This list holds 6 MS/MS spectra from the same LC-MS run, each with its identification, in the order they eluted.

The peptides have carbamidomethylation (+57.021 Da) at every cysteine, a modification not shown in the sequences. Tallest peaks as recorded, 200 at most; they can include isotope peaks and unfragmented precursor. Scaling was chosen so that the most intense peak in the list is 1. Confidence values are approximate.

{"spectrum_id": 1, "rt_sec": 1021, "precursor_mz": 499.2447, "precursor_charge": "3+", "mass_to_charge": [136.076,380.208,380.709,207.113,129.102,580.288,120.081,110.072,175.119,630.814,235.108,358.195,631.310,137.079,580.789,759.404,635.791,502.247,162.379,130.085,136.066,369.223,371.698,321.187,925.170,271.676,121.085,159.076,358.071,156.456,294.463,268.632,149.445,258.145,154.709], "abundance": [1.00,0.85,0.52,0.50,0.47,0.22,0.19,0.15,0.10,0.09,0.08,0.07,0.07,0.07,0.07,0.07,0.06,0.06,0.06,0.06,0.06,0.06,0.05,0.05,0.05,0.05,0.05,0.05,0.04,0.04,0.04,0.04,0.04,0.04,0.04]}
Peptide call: AYTGVEDPTTRER at M+1 - highly likely
Matched intensity: 70%; Backbone bonds with an ion: 5 of 12; Neutral mass: 1494.712 Da (M+1 peak)
Peak annotations:
136.076	imm(Y)
137.079	imm(Y) M+1
159.076	int(TG)
175.119	y1
207.113	a2
235.108	b2
258.145	int(TGV)
371.698	y6-NH3^2
380.208	y6^2
380.709	y6^2 M+1
502.247	y8^2
580.288	y10^2
580.789	y10^2 M+1
630.814	y11^2
631.310	y11^2 M+1
759.404	y6

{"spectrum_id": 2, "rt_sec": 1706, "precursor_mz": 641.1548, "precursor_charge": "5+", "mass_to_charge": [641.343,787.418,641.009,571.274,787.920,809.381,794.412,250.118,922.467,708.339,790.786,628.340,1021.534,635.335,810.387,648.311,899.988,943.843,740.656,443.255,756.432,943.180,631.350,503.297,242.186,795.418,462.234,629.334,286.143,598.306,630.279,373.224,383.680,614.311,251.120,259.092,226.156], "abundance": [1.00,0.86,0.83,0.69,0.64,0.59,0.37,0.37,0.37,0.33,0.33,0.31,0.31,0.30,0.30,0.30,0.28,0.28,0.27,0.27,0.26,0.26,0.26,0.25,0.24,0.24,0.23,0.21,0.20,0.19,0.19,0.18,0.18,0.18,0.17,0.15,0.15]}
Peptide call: LKMSEELSGGKLKPKPIDVQVITHHMQR at M+2 - highly likely
Matched intensity: 47%; Backbone bonds with an ion: 9 of 27; Neutral mass: 3200.738 Da (M+2 peak)
Peak annotations:
226.156	int(KP)
242.186	b2
259.092	int(EE)
286.143	y4^2
373.224	b3
571.274	y4
628.340	b12-H2O^2
708.339	y5
787.418	y13^2
787.920	y13^2 M+1
809.381	y6
810.387	y6 M+1
899.988	y15^2
922.467	y7
943.180	y25^3
1021.534	y8

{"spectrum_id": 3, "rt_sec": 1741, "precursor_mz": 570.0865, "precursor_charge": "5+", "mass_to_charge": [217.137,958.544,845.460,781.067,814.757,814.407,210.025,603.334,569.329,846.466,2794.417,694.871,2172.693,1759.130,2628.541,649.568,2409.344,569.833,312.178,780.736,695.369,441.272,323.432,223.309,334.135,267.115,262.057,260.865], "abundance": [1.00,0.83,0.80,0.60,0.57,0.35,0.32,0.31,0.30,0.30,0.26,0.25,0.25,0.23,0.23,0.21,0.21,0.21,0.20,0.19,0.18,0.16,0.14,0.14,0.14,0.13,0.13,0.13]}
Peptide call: IMCTNNEFRVAVNNSHLLEYKHR at M+1 - highly likely
Matched intensity: 48%; Backbone bonds with an ion: 5 of 22; Protein match: Galectin (lgals3b, A0A1S3RDP5); Protein positions: 205-227; Neutral mass: 2845.396 Da (M+1 peak)
Peak annotations:
217.137	a2
312.178	y2
603.334	y4
780.736	y19^3
781.067	y19^3 M+1
845.460	y6
846.466	y6 M+1
958.544	y7

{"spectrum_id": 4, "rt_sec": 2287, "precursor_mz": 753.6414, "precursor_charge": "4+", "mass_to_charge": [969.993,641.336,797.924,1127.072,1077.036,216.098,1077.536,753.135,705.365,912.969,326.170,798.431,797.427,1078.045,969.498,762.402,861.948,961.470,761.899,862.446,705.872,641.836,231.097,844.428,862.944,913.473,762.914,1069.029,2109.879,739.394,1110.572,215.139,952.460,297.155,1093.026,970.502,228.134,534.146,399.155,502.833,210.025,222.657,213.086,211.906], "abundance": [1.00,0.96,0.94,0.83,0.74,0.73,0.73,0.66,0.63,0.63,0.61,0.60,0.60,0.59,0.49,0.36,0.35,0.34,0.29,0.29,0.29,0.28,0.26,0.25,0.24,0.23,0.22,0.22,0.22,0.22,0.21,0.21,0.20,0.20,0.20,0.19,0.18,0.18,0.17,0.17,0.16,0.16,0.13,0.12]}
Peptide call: ITEVQSVVSQNTEALQGAHTEINDLRR at M+3 - highly likely
Matched intensity: 62%; Backbone bonds with an ion: 9 of 26; Protein match: Keratin, type I cytoskeletal 18 isoform X1 (LOC106566972, A0A1S3LJY3); Protein positions: 282-308; Neutral mass: 3010.536 Da (M+3 peak)
Peak annotations:
215.139	b2
222.657	y3^2
326.170	b3-H2O
641.336	y11^2
641.836	y11^2 M+1
705.365	y12^2
705.872	y12^2 M+1
739.394	b7-H2O
761.899	y13^2
762.402	y13^2 M+1
797.427	y14^2
797.924	y14^2 M+1
798.431	y14^2 M+2
861.948	y15^2
862.446	y15^2 M+1
862.944	y15^2 M+2
969.498	y17^2
969.993	y17^2 M+1
970.502	y17^2 M+2
1077.036	y19^2
1077.536	y19^2 M+1
1078.045	y19^2 M+2

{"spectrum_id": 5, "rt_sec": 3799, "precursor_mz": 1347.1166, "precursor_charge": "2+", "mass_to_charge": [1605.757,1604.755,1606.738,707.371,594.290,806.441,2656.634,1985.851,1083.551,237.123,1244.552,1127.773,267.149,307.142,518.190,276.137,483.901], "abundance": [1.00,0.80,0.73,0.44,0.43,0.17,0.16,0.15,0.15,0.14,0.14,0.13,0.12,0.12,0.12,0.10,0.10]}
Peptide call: TYDGDFFQLPYTCNYVLSSLCK at M+2 - highly likely
Matched intensity: 65%; Backbone bonds with an ion: 6 of 21; Neutral mass: 2692.219 Da (M+2 peak)
Peak annotations:
237.123	a2
307.142	y2
594.290	y5
707.371	y6
806.441	y7
1083.551	y9
1604.755	y13
1605.757	y13 M+1

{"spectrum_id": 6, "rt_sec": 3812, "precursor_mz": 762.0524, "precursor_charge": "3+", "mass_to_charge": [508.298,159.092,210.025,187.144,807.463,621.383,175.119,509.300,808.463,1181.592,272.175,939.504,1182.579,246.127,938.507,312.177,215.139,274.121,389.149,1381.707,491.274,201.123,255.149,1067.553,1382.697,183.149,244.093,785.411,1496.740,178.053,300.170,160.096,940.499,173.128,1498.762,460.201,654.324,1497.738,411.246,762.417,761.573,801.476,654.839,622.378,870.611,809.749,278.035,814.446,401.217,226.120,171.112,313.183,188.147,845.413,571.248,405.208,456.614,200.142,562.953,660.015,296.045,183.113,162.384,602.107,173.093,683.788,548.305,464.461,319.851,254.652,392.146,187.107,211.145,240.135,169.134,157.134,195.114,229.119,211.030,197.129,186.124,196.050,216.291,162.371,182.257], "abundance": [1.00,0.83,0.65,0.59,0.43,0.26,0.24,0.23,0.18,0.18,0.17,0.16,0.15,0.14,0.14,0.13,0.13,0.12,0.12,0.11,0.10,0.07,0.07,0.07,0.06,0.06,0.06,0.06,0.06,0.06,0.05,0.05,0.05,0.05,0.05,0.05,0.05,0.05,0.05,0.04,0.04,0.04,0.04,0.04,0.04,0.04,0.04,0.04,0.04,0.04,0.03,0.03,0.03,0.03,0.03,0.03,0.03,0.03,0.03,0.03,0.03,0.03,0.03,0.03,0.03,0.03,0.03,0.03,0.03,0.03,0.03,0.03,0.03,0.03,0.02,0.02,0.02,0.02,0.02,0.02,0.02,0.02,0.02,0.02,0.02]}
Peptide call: TLWLCLDSIDQMWLPVHR at M+1 - almost certain
Matched intensity: 72%; Backbone bonds with an ion: 12 of 17; Protein match: Phosphoglycerate mutase (PGAM1, B5X0R8); Protein positions: 66-83; Neutral mass: 2283.135 Da (M+1 peak)
Peak annotations:
159.092	imm(W)
160.096	imm(W) M+1
173.128	int(SI-CO)
175.119	y1
183.113	int(SI-H2O)
183.149	int(LP-CO)
187.144	a2
188.147	a2 M+1
197.129	b2-H2O
201.123	int(SI)
211.145	int(LP)
215.139	b2
229.119	int(LD)
244.093	int(DQ)
246.127	int(LC-CO)
254.652	y4^2
272.175	int(LW-CO)
274.121	int(LC)
300.170	int(LW)
312.177	y2
313.183	y2 M+1
389.149	int(CLD)
401.217	b3
411.246	y3
460.201	int(WLC)
491.274	y4-NH3
508.298	y4
509.300	y4 M+1
621.383	y5
807.463	y6
808.463	y6 M+1
938.507	y7
939.504	y7 M+1
940.499	y7 M+2
1181.592	y9
1381.707	y11
1496.740	y12
1497.738	y12 M+1

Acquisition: This one is from Salmo salar. Recorded for this sample: material: skin mucus; time: 7 weeks of feeding. The digest was prepared with trypsin. The instrument in this experiment was Q Exactive; ions were fragmented by HCD.